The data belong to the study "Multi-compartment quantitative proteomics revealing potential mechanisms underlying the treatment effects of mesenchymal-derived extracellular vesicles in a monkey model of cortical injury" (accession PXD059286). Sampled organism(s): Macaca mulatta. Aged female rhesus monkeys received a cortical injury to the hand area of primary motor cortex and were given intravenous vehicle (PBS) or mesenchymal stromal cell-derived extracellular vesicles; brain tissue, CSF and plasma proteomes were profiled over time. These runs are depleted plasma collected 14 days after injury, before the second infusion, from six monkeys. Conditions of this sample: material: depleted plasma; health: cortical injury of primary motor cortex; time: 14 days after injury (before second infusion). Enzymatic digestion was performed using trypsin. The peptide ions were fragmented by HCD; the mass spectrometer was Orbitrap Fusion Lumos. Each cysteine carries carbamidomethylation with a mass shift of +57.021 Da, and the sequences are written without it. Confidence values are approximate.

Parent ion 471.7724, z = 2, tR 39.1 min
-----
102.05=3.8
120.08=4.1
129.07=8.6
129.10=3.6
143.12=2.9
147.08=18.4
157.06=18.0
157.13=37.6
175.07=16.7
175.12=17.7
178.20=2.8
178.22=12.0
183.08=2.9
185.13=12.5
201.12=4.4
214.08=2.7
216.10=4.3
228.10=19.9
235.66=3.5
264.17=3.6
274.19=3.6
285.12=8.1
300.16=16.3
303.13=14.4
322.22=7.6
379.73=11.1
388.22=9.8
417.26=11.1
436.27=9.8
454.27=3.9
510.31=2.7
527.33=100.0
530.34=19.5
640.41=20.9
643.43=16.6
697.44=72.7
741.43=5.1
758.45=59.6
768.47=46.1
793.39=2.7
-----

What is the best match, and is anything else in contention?
SSAGLGPVVR
Est. probability: 99%

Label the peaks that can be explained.
175.12 [y(1)], 274.19 [y(2)], 527.33 [y(5)], 264.17 [y(5)++], 640.41 [y(6)], 697.44 [y(7)], 768.47 [y(8)], 175.07 [b(2)], 303.13 [b(4)], 510.31 [y(5)-NH3], 157.06 [b(2)-H2O], 228.10 [b(3)-H2O], 285.12 [b(4)-H2O], 147.08 [a(2)], 129.07 [internal AG], 216.10 [internal SAG]

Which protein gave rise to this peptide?
Insulin-like growth factor-binding protein 3 (IGFBP3, I0FH47), residues 30 to 39.

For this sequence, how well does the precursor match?
Referenced to the computed m/z of 471.7720, the error is +0.9 ppm.